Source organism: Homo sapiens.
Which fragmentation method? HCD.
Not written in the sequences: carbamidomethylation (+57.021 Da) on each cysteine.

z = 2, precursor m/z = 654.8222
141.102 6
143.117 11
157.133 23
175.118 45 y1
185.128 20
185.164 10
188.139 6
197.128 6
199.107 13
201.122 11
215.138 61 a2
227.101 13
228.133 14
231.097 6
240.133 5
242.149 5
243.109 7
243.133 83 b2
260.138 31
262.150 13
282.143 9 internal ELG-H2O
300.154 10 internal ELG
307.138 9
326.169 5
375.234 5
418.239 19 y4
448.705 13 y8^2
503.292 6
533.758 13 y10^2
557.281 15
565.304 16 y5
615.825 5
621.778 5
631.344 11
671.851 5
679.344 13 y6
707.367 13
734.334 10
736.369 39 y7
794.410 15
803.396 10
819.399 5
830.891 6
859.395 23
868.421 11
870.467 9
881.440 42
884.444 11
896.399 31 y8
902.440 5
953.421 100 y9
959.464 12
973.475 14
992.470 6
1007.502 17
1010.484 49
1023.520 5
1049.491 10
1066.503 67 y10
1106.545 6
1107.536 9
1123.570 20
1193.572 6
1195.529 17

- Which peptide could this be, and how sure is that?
  IELGCGNFGSVR, firm

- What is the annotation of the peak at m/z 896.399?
  The ion at m/z 896.399 is y8, corresponding to the last 8 residues (CGNFGSVR), charge 1+.

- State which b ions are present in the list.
  b2.